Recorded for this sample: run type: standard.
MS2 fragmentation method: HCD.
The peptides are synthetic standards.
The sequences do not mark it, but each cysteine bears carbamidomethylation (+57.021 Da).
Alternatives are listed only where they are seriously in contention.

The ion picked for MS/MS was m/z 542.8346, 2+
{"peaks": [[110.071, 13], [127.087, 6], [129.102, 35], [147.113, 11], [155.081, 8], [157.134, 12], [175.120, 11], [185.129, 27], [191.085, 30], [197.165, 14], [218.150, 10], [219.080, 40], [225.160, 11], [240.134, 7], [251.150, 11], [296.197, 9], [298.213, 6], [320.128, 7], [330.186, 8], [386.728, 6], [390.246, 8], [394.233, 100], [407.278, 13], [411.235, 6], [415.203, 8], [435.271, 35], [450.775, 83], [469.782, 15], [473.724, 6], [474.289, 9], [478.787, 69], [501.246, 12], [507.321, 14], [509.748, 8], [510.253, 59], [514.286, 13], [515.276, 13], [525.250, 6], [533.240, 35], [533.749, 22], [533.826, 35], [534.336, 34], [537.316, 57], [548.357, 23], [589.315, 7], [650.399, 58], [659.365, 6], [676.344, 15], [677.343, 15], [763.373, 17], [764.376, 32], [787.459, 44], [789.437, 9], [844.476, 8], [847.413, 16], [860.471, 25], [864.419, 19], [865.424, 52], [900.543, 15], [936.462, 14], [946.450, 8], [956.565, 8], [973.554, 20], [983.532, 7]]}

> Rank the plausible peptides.
ALLHIFSRK
Confidence in the match: 0.99

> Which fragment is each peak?
147.113 -> y1, 390.246 -> y3, 537.316 -> y4, 650.399 -> y5, 787.459 -> y6, 394.233 -> y6²⁺, 900.543 -> y7, 450.775 -> y7²⁺, 507.321 -> y8²⁺, 185.129 -> b2, 298.213 -> b3, 435.271 -> b4, 548.357 -> b5, 469.782 -> b8²⁺, 129.102 -> y1-H2O, 157.134 -> a2, 407.278 -> a4, 533.826 -> precursor-H2O²⁺, 251.150 -> int LH, 110.071 -> immonium H

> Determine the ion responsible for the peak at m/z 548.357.
Peak at m/z 548.357, assigned b5: the first 5 residues (ALLHI), charge 1+.

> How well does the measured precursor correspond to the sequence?
Calculated m/z 542.8349 implies an error of -0.6 ppm.

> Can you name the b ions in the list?
b2, b3, b4, b5 and b8.